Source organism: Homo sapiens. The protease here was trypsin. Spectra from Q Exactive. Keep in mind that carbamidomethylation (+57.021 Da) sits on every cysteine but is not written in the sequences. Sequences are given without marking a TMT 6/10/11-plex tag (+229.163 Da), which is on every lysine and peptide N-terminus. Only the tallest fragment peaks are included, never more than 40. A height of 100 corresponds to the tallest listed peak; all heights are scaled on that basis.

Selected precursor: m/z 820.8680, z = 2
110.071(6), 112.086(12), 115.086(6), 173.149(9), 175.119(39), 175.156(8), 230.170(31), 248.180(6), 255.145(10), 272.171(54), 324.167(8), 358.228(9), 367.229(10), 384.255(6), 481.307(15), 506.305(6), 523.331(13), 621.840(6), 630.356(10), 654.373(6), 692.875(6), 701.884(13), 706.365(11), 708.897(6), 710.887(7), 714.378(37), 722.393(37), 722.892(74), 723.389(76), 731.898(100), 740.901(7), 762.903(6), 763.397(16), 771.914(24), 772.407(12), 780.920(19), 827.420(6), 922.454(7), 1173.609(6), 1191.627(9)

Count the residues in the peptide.
It contains 12 residues.

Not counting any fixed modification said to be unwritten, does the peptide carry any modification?
Modified: yes (phosphorylation on S4 and phosphorylation on S10).

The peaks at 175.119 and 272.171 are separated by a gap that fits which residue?
For a gap of 97.052, the match is proline (P), with residue mass 97.053.

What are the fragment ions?
Imm-H 110.071, Imm-R-NH3 112.086, y1 175.119, whole tag 230.170, y2-NH3 255.145, y2 272.171, b1 367.229, b2-NH3 506.305, b2 523.331, b3 654.373, y8-H3PO4 722.393, b4-H3PO4 723.389

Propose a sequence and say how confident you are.
* HRMS(ph)PGVAGS(ph)PR	99%

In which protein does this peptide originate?
Nuclear receptor coactivator 2 (NCOA2, Q15596), residues 490 to 501.